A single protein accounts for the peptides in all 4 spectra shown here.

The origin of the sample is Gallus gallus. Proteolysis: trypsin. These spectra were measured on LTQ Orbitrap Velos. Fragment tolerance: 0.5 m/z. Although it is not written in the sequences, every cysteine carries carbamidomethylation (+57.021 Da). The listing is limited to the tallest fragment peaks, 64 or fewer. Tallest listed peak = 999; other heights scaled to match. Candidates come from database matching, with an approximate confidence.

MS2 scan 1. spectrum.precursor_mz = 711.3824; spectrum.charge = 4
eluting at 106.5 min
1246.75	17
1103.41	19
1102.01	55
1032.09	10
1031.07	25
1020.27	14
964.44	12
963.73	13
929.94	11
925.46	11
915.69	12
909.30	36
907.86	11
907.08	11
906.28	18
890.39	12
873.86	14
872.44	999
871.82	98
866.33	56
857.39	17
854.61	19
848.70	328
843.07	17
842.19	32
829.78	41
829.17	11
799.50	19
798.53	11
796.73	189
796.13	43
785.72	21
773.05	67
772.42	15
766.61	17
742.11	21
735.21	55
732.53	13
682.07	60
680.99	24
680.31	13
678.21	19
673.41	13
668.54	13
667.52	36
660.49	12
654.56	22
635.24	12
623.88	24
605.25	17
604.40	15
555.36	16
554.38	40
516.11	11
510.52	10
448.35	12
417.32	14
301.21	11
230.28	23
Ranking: {"TQAGVAIYLDKLSHVSETYVLHLER": "99%"}
Marked peaks:
871.82,y23+++
1102.01,y18++
554.38,y4
667.52,y5
842.19,y14++
680.99,b13++
623.88,y10++
230.28,b2
785.72,y13++
742.11,y12++
555.36,y4 isotope
668.54,y5 isotope

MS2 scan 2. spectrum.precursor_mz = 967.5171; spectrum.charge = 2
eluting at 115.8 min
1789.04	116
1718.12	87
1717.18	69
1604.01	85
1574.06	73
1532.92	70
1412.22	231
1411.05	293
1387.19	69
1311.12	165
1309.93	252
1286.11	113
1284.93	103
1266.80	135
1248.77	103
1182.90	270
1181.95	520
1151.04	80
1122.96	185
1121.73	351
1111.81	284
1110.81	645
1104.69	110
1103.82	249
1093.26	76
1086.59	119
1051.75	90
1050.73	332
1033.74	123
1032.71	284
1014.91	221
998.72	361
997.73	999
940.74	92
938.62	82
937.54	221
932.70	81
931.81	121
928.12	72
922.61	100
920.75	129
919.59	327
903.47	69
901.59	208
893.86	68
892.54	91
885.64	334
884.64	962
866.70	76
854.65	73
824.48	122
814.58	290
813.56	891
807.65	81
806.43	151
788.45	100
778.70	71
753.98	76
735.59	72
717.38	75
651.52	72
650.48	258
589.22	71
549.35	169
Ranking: {"ATSTYTQALLAYTFALAK": "99%"}
Marked peaks:
997.73,y9
884.64,y8
813.56,y7
1110.81,y10
1181.95,y11
998.72,y9 isotope
1121.73,b11
885.64,y8 isotope
1050.73,b10
919.59,b9-H2O
1411.05,y13
814.58,y7 isotope
1111.81,y10 isotope
1032.71,b10-H2O
1182.90,y11 isotope
650.48,y6
1309.93,y12
1412.22,y13 isotope
937.54,b9
549.35,y5
1311.12,y12 isotope
806.43,b8-H2O
1266.80,b12-H2O
920.75,b9-H2O isotope
1033.74,b10-H2O isotope
824.48,b8
1284.93,b12
1051.75,b10 isotope
1718.12,b16 isotope
1604.01,b15
938.62,b9 isotope
866.70,y8-H2O
1574.06,y14
735.59,b7-H2O
651.52,y6 isotope
778.70,y14-H2O++
1532.92,b14
1717.18,b16

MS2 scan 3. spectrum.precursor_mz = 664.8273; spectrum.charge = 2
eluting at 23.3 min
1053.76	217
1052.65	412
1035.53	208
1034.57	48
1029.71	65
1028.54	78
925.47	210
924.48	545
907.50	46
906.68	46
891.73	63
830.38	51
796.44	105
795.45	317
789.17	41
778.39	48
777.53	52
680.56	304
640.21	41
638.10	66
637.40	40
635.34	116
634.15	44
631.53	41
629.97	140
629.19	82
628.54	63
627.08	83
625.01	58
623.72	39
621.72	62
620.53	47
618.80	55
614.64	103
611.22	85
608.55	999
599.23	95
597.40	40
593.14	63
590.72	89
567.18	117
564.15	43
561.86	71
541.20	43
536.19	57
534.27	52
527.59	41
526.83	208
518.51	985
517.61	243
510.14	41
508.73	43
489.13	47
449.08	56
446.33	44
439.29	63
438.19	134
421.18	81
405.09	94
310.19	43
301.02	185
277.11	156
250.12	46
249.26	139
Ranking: {"IYQEDLEHGPK": "99%"}
Marked peaks:
608.55,y10++
924.48,y8
1052.65,y9
795.45,y7
680.56,y6
1053.76,y9 isotope
925.47,y8 isotope
526.83,y9++
1035.53,y9-NH3
301.02,y3
277.11,b2
249.26,a2
438.19,y4
567.18,y5
796.44,y7 isotope
405.09,b3
421.18,y4-NH3
1028.54,b8
1029.71,b8 isotope
534.27,b4
1034.57,y9-H2O

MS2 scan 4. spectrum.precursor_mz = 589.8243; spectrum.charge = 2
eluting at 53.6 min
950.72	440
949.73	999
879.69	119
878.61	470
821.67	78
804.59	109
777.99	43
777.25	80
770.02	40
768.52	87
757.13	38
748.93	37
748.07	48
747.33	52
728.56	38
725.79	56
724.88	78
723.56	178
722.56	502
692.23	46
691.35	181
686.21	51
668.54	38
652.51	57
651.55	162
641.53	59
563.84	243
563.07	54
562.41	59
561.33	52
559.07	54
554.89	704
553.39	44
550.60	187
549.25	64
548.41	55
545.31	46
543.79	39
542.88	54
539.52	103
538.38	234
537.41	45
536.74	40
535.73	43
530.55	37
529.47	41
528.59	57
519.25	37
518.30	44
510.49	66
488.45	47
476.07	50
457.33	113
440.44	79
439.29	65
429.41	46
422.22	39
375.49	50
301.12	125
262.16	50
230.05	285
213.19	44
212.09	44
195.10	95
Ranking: {"TQAGVAIYLDK": "99%"}
Marked peaks:
949.73,y9
722.56,y6
878.61,y8
950.72,y9 isotope
230.05,b2
538.38,y4
723.56,y6 isotope
651.55,y5
301.12,b3
879.69,y8 isotope
457.33,b5
804.59,b8
539.52,y4 isotope
821.67,y7
510.49,b6-H2O
439.29,b5-H2O
641.53,b7
528.59,b6
652.51,y5 isotope
262.16,y2
375.49,y3
212.09,b2-H2O

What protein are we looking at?
Alpha-2-macroglobulin like 1 (A2ML1, A0A8V0ZQ48).

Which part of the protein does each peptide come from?
IYQEDLEHGPK (53-63), ATSTYTQALLAYTFALAK (706-723), TQAGVAIYLDK (971-981), TQAGVAIYLDKLSHVSETYVLHLER (971-995).

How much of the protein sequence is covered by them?
5% (54 of 1028 residues).